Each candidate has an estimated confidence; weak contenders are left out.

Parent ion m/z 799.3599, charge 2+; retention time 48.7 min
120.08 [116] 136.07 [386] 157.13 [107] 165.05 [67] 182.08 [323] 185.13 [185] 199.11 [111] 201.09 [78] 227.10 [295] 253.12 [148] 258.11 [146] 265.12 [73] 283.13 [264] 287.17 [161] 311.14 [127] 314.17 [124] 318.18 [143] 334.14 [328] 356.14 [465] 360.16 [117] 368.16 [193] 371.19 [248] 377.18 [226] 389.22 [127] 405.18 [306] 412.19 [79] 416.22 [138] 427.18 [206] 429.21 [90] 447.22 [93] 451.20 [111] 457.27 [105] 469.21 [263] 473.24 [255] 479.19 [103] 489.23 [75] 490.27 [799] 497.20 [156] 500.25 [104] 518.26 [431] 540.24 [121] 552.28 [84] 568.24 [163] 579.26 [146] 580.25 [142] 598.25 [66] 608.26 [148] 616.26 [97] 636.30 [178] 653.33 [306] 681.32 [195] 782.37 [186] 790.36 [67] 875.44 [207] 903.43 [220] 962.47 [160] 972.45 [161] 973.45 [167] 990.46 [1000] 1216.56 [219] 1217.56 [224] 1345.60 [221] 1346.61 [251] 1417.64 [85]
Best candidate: DSGYRPNLSPEEAY, 99%
Chemical formula: C69H100N18O26
Monoisotopic mass: 1596.7056 Da
Error: -0.2 ppm
Intensity explained: 37%
Bond coverage: 7 of 13
Protein match: Proteasome subunit beta type-8 (PSMB8, P28062)
Protein positions: 212-225
Termini: one end was not made by the enzyme
Order taken from the database: D1-R5, P6-N7, P10-E11
Identified fragments: 182.08: y1; 253.12: y2; 608.26: y5; 579.26: b5; 790.36: b7; 903.43: b8; 990.46: b9; 1216.56: b11; 1345.60: b12; 972.45: b9-H2O; 973.45: b9-NH3; 875.44: a8; 962.47: a9; 356.14: internal PEE; 427.18: internal PEEA; 136.07: Imm-Y; 1217.56: b11 isotope; 1346.61: b12 isotope

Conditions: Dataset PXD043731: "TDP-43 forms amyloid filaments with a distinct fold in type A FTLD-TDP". Derived from Homo sapiens. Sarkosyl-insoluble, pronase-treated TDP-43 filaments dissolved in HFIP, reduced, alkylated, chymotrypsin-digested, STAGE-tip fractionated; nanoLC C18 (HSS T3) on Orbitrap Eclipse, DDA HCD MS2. The protein sample was treated with chymotrypsin for digestion. Instrument = Orbitrap Eclipse; fragmentation = HCD.